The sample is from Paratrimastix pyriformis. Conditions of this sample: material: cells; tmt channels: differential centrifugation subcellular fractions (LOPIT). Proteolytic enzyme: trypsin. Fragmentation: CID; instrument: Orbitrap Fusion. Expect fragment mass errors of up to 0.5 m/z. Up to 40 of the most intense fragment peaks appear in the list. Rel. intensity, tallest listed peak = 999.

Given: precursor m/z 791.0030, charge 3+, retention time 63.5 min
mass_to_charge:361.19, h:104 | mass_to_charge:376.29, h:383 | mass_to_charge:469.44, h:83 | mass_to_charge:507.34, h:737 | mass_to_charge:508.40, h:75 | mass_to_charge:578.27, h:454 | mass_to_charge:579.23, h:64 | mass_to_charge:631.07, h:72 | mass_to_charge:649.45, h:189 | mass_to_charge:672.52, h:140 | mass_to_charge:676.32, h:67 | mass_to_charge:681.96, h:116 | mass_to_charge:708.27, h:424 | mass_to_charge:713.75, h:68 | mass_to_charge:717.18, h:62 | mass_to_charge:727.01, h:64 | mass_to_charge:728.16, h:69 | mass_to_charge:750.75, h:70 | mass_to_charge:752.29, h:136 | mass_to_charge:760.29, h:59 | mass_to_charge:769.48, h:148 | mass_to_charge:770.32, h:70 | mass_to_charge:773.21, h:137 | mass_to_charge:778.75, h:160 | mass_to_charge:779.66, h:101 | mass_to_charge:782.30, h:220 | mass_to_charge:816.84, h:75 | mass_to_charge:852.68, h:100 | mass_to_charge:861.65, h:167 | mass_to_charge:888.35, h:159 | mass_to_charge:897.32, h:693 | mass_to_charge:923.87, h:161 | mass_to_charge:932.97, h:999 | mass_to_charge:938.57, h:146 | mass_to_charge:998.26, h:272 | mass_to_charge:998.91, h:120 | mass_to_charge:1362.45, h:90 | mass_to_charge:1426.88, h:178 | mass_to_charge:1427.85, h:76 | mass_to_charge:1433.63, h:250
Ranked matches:
1. (tmt)-STC(cam)NM(ox)C(cam)DM(ox)TAC(cam)EAAMK(tmt) | very strong, 99%
Mods: a TMT 6/10/11-plex tag on the N-terminus, carbamidomethylation on C3, oxidation on M5, carbamidomethylation on C6, oxidation on M8, carbamidomethylation on C11 and a TMT 6/10/11-plex tag on K16 | Monoisotopic mass: 2369.9858 Da | Intensity explained: 76% | Cleavages seen: 7 of 15 | From protein: Tenascin (PAPYR_951, A0ABQ8UT77) | Protein's organism: Paratrimastix pyriformis | Residues the ladder does not order: S1-M8
Identified fragments: 376.29 y1 | 507.34 y2 | 508.40 y2 13C | 578.27 y3 or b3 | 631.07 b8++ | 649.45 y4 | 681.96 b9++ | 708.27 b10-H2O++ | 717.18 b10++ | 760.29 y5-H2O | 778.75 y5 | 779.66 y5 13C | 852.68 b12-H2O++ | 861.65 b12++ | 888.35 b13-H2O++ or y13-H2O++ | 897.32 b13++ or y13++ | 923.87 b14-H2O++ | 932.97 b14++ | 938.57 y6 | 998.26 b15++ | 1362.45 b9 | 1433.63 b10